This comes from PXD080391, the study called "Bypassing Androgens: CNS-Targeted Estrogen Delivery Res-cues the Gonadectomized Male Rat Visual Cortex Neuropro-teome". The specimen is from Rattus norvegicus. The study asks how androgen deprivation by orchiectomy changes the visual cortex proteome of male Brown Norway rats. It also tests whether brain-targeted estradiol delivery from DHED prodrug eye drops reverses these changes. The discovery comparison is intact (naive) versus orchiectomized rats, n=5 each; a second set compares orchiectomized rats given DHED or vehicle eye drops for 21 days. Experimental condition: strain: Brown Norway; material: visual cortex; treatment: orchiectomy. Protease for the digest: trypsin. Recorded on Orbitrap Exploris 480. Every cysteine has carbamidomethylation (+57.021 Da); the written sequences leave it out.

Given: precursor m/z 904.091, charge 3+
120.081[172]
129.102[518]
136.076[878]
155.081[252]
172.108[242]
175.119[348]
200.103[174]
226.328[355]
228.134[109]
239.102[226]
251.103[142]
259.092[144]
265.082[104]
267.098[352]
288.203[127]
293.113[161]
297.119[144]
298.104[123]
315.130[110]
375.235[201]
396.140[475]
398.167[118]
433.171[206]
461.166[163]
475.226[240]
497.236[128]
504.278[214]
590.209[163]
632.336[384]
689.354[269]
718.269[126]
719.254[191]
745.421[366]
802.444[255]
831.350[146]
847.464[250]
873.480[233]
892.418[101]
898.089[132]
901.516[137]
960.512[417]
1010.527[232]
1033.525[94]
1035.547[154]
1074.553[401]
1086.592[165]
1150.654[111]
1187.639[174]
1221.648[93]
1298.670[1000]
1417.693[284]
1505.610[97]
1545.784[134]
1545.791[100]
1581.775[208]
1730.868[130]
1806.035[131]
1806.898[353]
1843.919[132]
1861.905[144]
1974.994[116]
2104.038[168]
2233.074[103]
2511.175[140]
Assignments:
- y1 +R, 175.119
- y2 +L, 288.203
- y3 +S, 375.235
- y4 +E, 504.278
- y5 +Q, 632.336
- y6 +L, 745.421
- y7 +Q, 873.480
- y8 +S, 960.512
- y9 +N, 1074.553
- y10 +L, 1187.639
- y12 +DD, 1417.693
- y13 +K, 1545.784
- y15 +GQ, 1730.868
- y16 +M, 1861.905
- y17 +L, 1974.994
- y18 +E, 2104.038
- y19 +E, 2233.074
- y21 +DY, 2511.175
- b2 +QA, 200.103
- b3 +D, 315.130
- b3-18, 297.119
- b3-17, 298.104
- b4-17, 461.166
- b5-17, 590.209
- b6-18, 718.269
- b6-17, 719.254
- b7-18, 831.350
- b13-18, 1505.610
- a2, 172.108
- p-18^3, 898.089
- int. LN, 228.134
- int. EE, 259.092
- int. YE, 293.113
- Imm-Y, 136.076
Suggested sequence: QADYEELMGQKDDLNSQLQESLR 99%
Molecular formula: C112H180N32O44S | Matched intensity: 50% | Cleavages seen: 19 of 22 | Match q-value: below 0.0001 | From protein: GRIP1-associated protein 1 (Gripap1, Q9JHZ4) | Protein's organism: Rattus norvegicus | Measured neutral mass: 2709.251 Da | Order not fixed by the main ion series: Q1-A2, G9-Q10